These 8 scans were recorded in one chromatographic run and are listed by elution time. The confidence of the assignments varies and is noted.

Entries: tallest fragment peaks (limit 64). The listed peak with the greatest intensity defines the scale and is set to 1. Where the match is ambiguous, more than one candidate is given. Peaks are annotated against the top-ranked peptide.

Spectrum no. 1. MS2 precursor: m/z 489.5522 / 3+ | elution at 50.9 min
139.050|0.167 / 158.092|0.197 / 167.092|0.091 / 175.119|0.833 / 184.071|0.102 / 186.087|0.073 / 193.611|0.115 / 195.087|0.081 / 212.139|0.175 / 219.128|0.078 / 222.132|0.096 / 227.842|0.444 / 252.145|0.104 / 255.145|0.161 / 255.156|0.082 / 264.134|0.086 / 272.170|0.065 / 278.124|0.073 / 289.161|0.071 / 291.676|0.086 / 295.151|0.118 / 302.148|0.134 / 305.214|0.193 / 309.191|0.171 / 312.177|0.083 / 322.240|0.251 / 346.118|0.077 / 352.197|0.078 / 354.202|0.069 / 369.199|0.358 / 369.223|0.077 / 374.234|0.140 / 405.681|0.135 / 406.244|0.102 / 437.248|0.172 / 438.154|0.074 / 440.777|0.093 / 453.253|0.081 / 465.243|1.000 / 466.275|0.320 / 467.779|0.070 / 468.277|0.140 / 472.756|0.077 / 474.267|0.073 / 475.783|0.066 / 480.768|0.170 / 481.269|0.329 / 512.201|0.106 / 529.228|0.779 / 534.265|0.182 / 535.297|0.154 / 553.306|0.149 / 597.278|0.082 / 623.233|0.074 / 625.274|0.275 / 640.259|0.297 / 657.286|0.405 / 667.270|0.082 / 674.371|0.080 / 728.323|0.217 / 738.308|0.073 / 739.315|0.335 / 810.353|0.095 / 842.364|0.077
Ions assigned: 175.119 is y1 +R | 312.177 is y2 +H | 369.199 is y3 +G | 529.228 is y4 +C(+57.02) | 657.286 is y5 +Q | 728.323 is y6 +A | 842.364 is y7 +N | 465.243 is b1 +(+304.21)-C(+57.02) | 625.274 is b2 +C(+57.02) | 739.315 is b3 +N | 810.353 is b4 +A | 158.092 is y1-17 | 295.151 is y2-17 | 512.201 is y4-17 | 640.259 is y5-17 | 437.248 is a1 | 597.278 is a2 | 167.092 is int. GH-28 | 186.087 is int. NA | 195.087 is int. GH | 346.118 is int. C(+57.02)NA | 305.214 is cleaved tag
ID: (+304.21)-C(+57.02)C(+57.02)NAQC(+57.02)GHR
Confidence: high
Mods: a TMTpro tag on the N-terminus, carbamidomethylation on C1, carbamidomethylation on C2 and carbamidomethylation on C6
Taxon: Homo sapiens

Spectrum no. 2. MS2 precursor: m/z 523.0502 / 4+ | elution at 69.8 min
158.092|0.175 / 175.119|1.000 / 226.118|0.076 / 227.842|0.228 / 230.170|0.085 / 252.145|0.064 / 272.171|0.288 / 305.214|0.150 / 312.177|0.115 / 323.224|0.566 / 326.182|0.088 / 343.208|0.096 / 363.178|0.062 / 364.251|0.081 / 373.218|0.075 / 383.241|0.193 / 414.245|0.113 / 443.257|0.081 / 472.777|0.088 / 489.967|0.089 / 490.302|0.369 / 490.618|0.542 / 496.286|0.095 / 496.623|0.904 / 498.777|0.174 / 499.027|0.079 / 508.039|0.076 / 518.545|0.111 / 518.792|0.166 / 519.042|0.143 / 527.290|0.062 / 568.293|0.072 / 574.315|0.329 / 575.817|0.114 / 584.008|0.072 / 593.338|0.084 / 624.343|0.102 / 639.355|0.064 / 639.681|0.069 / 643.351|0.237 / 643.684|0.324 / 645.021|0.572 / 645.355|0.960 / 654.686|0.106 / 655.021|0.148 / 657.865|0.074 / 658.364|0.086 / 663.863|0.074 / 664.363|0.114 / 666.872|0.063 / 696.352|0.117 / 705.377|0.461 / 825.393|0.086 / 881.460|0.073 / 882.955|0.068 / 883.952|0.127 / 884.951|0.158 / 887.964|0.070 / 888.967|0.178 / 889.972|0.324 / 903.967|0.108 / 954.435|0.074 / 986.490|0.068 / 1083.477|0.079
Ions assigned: 175.119 is y1 +R | 312.177 is y2 +H | 568.293 is y4 +QQ | 696.352 is y5 +Q | 825.393 is y6 +E | 954.435 is y7 +E | 1083.477 is y8 +E | 593.338 is b9(3+) | 158.092 is y1-17 | 518.545 is prec-18(4+) | 518.792 is prec-17(4+) | 305.214 is cleaved tag | 519.042 is prec-17(4+) iso1
ID: (+304.21)-K(+304.21)LREEEQQQHR
Confidence: high
Mods: a TMTpro tag on the N-terminus and a TMTpro tag on K1
Taxon: Homo sapiens

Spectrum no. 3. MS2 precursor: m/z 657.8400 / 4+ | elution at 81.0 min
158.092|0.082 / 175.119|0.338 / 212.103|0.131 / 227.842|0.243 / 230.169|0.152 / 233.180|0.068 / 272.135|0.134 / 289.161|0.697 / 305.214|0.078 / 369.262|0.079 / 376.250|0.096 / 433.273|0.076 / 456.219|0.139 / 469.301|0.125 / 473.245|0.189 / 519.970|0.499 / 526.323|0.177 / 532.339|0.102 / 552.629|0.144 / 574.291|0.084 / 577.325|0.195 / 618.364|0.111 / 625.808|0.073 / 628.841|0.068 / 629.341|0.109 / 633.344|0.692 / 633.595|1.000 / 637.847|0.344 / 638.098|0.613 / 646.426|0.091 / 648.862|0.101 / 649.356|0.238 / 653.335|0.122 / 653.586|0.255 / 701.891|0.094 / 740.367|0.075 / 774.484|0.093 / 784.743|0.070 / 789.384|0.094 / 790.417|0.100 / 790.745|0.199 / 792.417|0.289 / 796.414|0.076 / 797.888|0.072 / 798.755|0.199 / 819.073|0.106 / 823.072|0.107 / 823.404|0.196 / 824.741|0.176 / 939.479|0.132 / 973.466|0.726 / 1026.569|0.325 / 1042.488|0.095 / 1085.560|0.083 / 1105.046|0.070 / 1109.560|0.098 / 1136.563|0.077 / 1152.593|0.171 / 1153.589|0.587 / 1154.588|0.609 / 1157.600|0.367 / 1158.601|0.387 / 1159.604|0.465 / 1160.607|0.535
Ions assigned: 175.119 is y1 +R | 473.245 is y4 +PNS | 574.291 is y5 +T | 789.384 is y7 +SQ | 973.466 is y9 +PS | 369.262 is b1(2+) +(+304.21)-K(+304.21) | 469.301 is b3(2+) +AE | 526.323 is b4(2+) +N | 618.364 is b6(2+) +PS | 552.629 is b9(3+) +PRS(+79.97) | 158.092 is y1-17 | 456.219 is y4-17 | 1042.488 is y10-98 | 740.367 is y14-98(2+) | 633.344 is prec-98(4+) | 653.335 is prec-18(4+) | 653.586 is prec-17(4+) | 305.214 is cleaved tag | 633.595 is prec-98(4+) iso1
ID: (+304.21)-K(+304.21)AENPSPRS(+79.97)PSSQTPNSR
Confidence: fairly high
Mods: a TMTpro tag on the N-terminus, a TMTpro tag on K1 and phosphorylation on S9
Taxon: Homo sapiens

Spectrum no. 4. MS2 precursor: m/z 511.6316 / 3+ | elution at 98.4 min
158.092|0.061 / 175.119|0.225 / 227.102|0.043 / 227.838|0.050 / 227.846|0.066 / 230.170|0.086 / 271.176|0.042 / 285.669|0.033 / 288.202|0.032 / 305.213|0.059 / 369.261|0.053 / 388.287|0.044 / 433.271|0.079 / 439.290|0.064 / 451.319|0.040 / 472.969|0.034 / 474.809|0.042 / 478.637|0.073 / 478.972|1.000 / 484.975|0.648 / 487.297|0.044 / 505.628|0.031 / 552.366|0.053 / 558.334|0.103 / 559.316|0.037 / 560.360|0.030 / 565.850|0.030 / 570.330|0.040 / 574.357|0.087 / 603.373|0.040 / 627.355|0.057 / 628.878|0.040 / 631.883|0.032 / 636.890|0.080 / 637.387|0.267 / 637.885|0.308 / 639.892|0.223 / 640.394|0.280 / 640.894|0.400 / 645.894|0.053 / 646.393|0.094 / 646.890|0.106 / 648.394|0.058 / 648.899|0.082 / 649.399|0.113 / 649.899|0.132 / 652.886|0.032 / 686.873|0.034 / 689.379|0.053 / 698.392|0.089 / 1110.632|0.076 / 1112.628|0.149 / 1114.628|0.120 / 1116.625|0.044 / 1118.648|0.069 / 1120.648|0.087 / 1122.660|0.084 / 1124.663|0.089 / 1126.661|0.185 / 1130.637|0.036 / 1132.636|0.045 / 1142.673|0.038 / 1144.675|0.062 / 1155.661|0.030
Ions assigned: 175.119 is y1 +R | 288.202 is y2 +L | 487.297 is y4 +AQ | 558.334 is y5 +A | 369.261 is b1(2+) +(+304.21)-K(+304.21) | 559.316 is b5(2+) | 158.092 is y1-17 | 271.176 is y2-17 | 627.355 is y6-98 | 698.392 is y7-98 | 439.290 is b3-98(2+) | 474.809 is b4-98(2+) | 574.357 is b6-98(2+) | 478.972 is prec-98(3+) | 505.628 is prec-18(3+) | 305.213 is cleaved tag
ID: (+304.21)-K(+304.21)AS(+79.97)AAQLR
Confidence: high
Mods: a TMTpro tag on the N-terminus, a TMTpro tag on K1 and phosphorylation on S3
Taxon: Homo sapiens

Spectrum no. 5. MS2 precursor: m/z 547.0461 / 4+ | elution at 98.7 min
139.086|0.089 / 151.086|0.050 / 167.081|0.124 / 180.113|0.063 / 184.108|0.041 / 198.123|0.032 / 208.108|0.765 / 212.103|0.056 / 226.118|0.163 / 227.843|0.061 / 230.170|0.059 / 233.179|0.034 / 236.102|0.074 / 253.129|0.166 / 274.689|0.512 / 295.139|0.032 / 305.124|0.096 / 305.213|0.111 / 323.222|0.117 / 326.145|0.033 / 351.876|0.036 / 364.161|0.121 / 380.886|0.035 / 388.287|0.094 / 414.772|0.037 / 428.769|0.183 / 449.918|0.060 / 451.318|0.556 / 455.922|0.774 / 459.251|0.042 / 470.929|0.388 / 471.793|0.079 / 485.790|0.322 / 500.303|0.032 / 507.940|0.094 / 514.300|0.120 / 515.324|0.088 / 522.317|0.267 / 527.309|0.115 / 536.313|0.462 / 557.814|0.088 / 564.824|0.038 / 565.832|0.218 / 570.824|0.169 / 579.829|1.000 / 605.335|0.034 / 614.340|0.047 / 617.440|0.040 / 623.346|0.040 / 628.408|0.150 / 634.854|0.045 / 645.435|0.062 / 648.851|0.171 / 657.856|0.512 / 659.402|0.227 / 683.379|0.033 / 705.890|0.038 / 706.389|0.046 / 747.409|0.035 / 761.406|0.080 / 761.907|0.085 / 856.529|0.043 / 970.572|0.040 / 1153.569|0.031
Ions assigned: 451.318 is y1 +K(+304.21) | 274.689 is y2(2+) +P | 645.435 is b3 +(+304.21)-RAL | 323.222 is b3(2+) | 856.529 is b5 +PN | 428.769 is b5(2+) | 970.572 is b6 +N | 485.790 is b6(2+) | 536.313 is b7(2+) +T | 579.829 is b8(2+) +S | 623.346 is b9(2+) +S | 659.402 is y3-17 | 515.324 is b2-17 | 628.408 is b3-17 | 527.309 is b7-18(2+) | 570.824 is b8-18(2+) | 614.340 is b9-18(2+) | 657.856 is b10-98(2+) | 706.389 is b11-98(2+) | 617.440 is a3 | 184.108 is int. PN-28 | 198.123 is int. PQ-28 | 212.103 is int. PN | 226.118 is int. PQ | 326.145 is int. PNN | 305.213 is cleaved tag
ID: (+304.21)-RALPNNTSSS(+79.97)PQPK(+304.21)
Confidence: low
Other contenders: (+304.21)-RALPNNTS(+79.97)SSPQPK(+304.21) - very low; (+304.21)-RALPNNTSS(+79.97)SPQPK(+304.21) - very low; (+304.21)-RALPNNT(+79.97)SSSPQPK(+304.21) - very low
The peaks do not settle the modification site.
Taxon: Homo sapiens

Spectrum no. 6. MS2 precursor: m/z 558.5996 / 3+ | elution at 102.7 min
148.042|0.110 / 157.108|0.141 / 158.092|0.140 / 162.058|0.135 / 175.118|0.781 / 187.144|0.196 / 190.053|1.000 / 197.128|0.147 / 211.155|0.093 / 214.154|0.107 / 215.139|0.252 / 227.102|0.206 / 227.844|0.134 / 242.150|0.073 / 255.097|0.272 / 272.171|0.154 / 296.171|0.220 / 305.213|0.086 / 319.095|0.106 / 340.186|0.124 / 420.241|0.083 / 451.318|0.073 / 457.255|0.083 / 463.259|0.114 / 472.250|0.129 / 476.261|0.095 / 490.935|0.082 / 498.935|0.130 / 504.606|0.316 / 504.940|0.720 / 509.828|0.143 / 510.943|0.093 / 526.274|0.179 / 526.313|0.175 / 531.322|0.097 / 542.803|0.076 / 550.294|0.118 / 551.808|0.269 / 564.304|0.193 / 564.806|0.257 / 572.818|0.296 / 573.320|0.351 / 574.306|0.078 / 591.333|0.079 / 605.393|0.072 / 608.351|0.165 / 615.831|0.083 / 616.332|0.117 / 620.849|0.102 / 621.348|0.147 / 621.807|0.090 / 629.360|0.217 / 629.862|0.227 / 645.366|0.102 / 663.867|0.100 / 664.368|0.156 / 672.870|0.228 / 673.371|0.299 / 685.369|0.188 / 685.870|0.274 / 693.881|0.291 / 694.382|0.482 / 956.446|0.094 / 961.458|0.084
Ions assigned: 175.118 is y1 +R | 591.333 is y4 +PYR | 296.171 is y4(2+) | 621.807 is y9(2+) | 190.053 is b1 +(+42.01)-M(+15.99) | 319.095 is b2 +E | 157.108 is y1-18 | 158.092 is y1-17 | 573.320 is y4-18 | 574.306 is y4-17 | 572.818 is y9-98(2+) | 629.360 is y10-98(2+) | 693.881 is y11-98(2+) | 255.097 is b2-64 | 162.058 is a1 | 629.862 is y10-98(2+) iso1 | 694.382 is y11-98(2+) iso1
ID: (+42.01)-M(+15.99)EITIRNS(+79.97)PYRR
Confidence: fairly high
Mods: acetylation on the N-terminus, oxidation on M1 and phosphorylation on S8

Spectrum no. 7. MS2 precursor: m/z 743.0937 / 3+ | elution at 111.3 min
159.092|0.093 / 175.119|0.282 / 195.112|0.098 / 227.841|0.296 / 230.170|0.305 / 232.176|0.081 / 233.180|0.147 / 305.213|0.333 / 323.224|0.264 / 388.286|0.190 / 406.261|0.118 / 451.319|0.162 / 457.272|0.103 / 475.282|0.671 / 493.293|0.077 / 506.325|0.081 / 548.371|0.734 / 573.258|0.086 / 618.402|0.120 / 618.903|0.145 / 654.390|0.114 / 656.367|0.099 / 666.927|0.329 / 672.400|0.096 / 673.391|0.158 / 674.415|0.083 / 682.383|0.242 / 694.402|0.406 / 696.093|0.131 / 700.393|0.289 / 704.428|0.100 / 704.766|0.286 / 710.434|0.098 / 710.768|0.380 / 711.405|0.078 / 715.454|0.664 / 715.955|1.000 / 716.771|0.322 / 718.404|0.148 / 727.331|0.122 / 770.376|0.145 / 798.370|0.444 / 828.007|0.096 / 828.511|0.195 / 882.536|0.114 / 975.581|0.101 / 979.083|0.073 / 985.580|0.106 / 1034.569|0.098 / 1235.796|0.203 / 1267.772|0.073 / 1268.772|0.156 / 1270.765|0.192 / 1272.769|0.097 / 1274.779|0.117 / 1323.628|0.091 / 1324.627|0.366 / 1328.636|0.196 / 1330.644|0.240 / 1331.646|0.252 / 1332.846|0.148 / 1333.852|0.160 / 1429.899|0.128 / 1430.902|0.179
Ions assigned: 451.319 is y1 +K(+304.21) | 548.371 is y2 +P | 1235.796 is y6 | 618.402 is y6(2+) | 1332.846 is y7 +P | 666.927 is y7(2+) | 1429.899 is y8 +P | 715.454 is y8(2+) | 828.007 is y11(2+) +PGA | 406.261 is b1 +(+304.21)-T | 573.258 is b2 +S(+79.97) | 727.331 is b4 +PG | 798.370 is b5 +A | 475.282 is b2-98 | 700.393 is b5-98 | 770.376 is a5 | 710.434 is prec-98(3+) | 882.536 is int. PPPASK(+304.21) | 305.213 is cleaved tag | 618.903 is y6(2+) iso1 | 715.955 is y8(2+) iso1 | 1333.852 is y7 iso1 | 1430.902 is y8 iso1
ID: (+304.21)-TS(+79.97)PGAPPPASK(+304.21)PK(+304.21)
Confidence: high
Mods: a TMTpro tag on the N-terminus, phosphorylation on S2, a TMTpro tag on K11 and a TMTpro tag on K13
Taxon: Homo sapiens

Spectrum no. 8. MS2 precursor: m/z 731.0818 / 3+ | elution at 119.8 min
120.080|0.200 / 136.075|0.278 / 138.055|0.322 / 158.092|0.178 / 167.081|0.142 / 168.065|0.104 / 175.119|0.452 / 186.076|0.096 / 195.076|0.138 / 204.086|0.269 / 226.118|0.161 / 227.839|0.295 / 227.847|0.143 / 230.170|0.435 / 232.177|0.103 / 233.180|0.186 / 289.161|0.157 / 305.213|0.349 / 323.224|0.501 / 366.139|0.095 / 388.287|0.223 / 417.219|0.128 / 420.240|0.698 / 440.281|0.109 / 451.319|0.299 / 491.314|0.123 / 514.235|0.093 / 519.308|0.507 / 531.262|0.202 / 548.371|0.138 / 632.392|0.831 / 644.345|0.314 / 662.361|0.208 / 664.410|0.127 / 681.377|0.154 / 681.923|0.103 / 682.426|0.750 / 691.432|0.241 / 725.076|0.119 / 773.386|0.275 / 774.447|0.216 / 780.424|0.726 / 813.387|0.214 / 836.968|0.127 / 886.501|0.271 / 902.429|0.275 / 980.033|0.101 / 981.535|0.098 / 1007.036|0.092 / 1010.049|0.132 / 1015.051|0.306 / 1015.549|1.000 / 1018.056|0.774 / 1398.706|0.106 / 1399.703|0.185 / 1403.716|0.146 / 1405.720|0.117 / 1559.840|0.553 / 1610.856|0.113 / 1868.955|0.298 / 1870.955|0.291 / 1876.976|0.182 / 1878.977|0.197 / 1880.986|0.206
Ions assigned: 175.119 is y1 +R | 289.161 is y3 +GG | 417.219 is y4 +Q | 531.262 is y5 +N | 644.345 is y6 +I | 773.386 is y7 +E | 902.429 is y8 +E | 1559.840 is y11 +PQK(+304.21) | 780.424 is y11(2+) | 836.968 is y12(2+) +L | 886.501 is y13(2+) +V | 420.240 is b1 +(+304.21)-D | 519.308 is b2 +V | 632.392 is b3 +L | 774.447 is b8(2+) | 158.092 is y1-17 | 514.235 is y5-17 | 491.314 is a2 | 725.076 is prec-18(3+) | 305.213 is cleaved tag
ID: (+304.21)-DVLPQK(+304.21)EEINQGGR
Confidence: high
Mods: a TMTpro tag on the N-terminus and a TMTpro tag on K6
Taxon: Homo sapiens

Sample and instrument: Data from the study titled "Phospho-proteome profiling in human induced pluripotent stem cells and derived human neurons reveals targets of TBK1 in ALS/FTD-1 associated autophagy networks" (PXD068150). The analysed material came from Homo sapiens. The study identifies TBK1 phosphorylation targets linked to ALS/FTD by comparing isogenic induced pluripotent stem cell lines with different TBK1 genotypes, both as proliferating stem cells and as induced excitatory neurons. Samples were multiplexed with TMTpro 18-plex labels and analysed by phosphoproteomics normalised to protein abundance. Conditions of this sample: method: TMTpro 18-plex, Orbitrap HCD MS2. Digestion: trypsin. Fragmentation | HCD.